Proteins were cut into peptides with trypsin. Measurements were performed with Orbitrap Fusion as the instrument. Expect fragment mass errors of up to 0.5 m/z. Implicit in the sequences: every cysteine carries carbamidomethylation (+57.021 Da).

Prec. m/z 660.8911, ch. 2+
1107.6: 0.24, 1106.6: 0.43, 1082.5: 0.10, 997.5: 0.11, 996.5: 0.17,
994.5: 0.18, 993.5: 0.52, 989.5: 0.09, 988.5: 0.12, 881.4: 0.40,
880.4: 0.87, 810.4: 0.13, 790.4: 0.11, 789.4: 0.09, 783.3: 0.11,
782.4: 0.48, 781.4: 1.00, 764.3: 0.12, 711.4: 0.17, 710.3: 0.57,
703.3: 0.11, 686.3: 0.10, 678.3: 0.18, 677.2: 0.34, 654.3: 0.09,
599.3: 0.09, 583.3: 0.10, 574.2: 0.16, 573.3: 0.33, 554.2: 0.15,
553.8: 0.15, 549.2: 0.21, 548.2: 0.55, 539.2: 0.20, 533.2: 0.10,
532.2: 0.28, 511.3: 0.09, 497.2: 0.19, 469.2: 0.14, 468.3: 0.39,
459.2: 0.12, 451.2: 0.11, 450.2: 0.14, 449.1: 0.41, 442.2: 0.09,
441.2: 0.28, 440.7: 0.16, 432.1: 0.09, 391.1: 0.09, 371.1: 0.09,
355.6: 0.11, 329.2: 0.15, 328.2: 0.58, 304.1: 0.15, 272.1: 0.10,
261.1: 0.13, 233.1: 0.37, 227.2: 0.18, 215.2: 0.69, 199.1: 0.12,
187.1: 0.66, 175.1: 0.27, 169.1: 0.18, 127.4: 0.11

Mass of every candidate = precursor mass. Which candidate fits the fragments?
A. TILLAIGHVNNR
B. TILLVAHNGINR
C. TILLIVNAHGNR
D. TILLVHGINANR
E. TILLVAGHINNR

Option B, TILLVAHNGINR.

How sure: high
Identified fragments:
  175.1 y1
  187.1 a2
  215.2 b2
  272.1 y2-NH3
  328.2 b3
  355.6 y6 2+
  391.1 y7 2+
  440.7 y8 2+
  441.2 b4
  459.2 y4
  497.2 y9 2+
  553.8 y10 2+
  573.3 y5
  574.2 y5 iso1
  583.3 a6
  710.3 y6
  711.4 y6 iso1
  764.3 y7-NH3
  781.4 y7
  782.4 y7 iso1
  880.4 y8
  881.4 y8 iso1
  993.5 y9
  994.5 y9 iso1
  1106.6 y10
  1107.6 y10 iso1